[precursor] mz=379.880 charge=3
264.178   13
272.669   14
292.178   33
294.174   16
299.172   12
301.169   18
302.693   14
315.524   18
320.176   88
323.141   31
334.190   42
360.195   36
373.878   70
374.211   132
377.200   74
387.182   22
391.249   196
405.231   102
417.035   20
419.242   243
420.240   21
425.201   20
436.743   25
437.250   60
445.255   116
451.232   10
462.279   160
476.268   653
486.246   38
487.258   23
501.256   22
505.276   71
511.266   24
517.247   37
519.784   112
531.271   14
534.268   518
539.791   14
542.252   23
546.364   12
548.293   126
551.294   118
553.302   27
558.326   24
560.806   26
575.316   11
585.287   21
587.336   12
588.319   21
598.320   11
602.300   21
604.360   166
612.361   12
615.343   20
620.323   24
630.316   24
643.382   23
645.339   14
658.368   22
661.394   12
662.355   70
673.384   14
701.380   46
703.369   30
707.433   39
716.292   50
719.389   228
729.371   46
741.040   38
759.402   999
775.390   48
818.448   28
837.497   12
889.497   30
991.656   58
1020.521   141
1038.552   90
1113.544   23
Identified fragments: y3 +RMV 405.231 | y4 +A 476.268 | y5 +K 604.360 | y5^2 302.693 | y6 +D 719.389 | y6^2 360.195 | y7 +V 818.448 | b2 +RY 320.176 | b3 +V 419.242 | b4 +D 534.268 | b5 +K 662.355 | b7 +AR 889.497 | b7^2 445.255 | b8 +M 1020.521 | y5-NH3 587.336 | y5-NH3^2 294.174 | y6-H2O 701.380 | b4-NH3 517.247 | b5-NH3 645.339 | b7-NH3^2 436.743 | a2 292.178 | a3 391.249 | parent-H2O^3 373.878 | parent-NH3^3 374.211 | b3 iso1 420.240
Top candidate: RYVDKARMV
Confidence: firm
Modifications: none | Chemical formula: C49H84N16O13S | Intensity explained: 51% | Protein match: Protein Hook homolog 2 (HOOK2, Q96ED9) | Protein positions: 602-610 | Protein's organism: Homo sapiens | Measured neutral mass: 1136.618 Da | Residues whose order the peaks leave open: R1-Y2

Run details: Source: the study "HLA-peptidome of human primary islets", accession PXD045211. Sample: Homo sapiens. Conditions of this sample: material: pancreatic islets; clinical group: non-diabetic donor; treatment: none (untreated); extract: HLA class I-bound peptides (W6/32 immunoprecipitation). Undigested sample; no protease applied. The spectra were recorded on timsTOF SCP.